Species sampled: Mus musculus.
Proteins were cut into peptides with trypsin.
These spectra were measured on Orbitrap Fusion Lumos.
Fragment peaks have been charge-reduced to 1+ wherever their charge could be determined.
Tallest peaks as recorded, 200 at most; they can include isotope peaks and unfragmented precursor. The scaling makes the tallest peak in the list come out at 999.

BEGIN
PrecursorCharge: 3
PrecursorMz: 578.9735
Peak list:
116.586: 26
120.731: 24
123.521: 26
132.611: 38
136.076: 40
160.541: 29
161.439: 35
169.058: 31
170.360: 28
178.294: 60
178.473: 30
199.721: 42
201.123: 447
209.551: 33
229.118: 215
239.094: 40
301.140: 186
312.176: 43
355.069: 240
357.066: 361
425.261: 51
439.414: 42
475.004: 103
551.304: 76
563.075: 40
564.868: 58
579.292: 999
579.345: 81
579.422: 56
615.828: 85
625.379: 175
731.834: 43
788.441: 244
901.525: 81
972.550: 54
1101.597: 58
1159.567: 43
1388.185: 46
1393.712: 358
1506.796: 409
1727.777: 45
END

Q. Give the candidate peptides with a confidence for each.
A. DLLYEEALYTVLHR, probability 99%

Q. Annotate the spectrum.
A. 312.176 -> y2 | 425.261 -> y3 | 625.379 -> y5 | 788.441 -> y6 | 901.525 -> y7 | 972.550 -> y8 | 1101.597 -> y9 | 551.304 -> y9^2 | 615.828 -> y10^2 | 1393.712 -> y11 | 1506.796 -> y12 | 229.118 -> b2 | 201.123 -> a2 | 136.076 -> immonium Y

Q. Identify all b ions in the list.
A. b2.

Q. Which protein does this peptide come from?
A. Protein unc-13 homolog D (Unc13d, B2RUP2), residues 52 to 65.

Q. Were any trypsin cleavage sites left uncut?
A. None were missed.

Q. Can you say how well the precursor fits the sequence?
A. The calculated value is m/z 578.9736, and the resulting error is -0.1 ppm.